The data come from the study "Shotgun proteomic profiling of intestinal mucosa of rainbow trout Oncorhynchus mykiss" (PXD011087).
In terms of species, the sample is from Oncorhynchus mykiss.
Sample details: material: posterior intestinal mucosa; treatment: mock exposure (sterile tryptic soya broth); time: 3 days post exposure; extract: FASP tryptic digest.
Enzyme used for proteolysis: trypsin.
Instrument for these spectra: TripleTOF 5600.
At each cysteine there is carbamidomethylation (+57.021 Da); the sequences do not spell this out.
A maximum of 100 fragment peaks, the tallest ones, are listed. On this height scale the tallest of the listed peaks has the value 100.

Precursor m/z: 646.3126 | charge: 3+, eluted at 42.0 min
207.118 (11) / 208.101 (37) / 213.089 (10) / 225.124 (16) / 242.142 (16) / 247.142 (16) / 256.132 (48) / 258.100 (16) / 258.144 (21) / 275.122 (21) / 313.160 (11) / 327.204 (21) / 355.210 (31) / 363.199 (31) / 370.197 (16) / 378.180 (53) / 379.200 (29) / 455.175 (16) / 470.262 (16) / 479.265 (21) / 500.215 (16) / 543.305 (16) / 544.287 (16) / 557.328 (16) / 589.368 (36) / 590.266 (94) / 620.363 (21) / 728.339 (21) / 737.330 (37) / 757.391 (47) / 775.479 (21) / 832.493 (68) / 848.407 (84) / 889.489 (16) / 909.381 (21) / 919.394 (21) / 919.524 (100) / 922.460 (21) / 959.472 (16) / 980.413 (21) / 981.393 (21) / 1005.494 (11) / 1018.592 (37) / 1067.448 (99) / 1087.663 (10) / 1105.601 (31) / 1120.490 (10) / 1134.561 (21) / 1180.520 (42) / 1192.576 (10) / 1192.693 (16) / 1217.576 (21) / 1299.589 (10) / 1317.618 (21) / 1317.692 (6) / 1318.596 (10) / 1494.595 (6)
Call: IQLQHHISAGDFPDCAK
Estimated confidence: very high, 99%
Explained intensity: 37% | Precursor neutral mass: 1935.916 Da
Assigned peaks: b2-NH3 (225.124), b6-H2O 2+ (370.197), y3 (378.180), b8-H2O 2+ (470.262), b8 2+ (479.265), b10 2+ (543.305), y5 (590.266), b5 (620.363), y6 (737.330), y15 2+ (848.407), y8 (909.381), y9 (980.413), y10 (1067.448), y11 (1180.520), y12-H2O (1299.589)